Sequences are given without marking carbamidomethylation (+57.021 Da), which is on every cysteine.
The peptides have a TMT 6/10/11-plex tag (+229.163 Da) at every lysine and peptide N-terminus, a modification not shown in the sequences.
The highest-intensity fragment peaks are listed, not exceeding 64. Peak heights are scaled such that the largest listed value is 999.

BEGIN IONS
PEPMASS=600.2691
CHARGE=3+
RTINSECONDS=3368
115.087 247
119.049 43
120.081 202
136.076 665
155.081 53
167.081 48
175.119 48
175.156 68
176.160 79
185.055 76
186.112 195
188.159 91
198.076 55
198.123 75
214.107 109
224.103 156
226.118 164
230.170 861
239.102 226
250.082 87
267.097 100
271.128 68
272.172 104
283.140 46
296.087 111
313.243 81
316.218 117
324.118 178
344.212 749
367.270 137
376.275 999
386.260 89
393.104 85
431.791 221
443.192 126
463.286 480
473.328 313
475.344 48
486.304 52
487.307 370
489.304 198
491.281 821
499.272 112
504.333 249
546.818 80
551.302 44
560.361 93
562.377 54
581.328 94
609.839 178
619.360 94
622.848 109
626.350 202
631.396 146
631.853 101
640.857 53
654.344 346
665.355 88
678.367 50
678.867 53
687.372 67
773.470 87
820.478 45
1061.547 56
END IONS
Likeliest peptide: NFYES(+79.97)DDDQK
Estimated probability: 0.98
Chemical formula: C69[13C]8H114N15[15N]2O30P
Precursor mass error: -0.5 ppm
Bond coverage: 6 of 9
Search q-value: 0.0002
Species: Homo sapiens
Measured neutral mass: 1797.785 Da
Assignments: 120.081 is F immonium, 136.076 is Y immonium, 230.170 is intact tag, 316.218 is a(1), 344.212 is b(1), 376.275 is y(1), 463.286 is a(2), 487.307 is y(2)-17, 491.281 is b(2), 504.333 is y(2), 619.360 is y(3), 626.350 is a(3), 654.344 is b(3)

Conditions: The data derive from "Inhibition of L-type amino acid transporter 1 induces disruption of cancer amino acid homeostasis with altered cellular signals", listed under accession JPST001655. Species of origin: Homo sapiens. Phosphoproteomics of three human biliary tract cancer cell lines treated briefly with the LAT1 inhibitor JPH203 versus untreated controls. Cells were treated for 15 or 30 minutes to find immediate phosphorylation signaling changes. Conditions of this sample: material: biliary tract cancer cells; strain: KKU-100; time: 30 min; extract: Fe(III)-IMAC phosphopeptide enrichment. The proteins underwent trypsin digestion. MS/MS acquired on Q Exactive.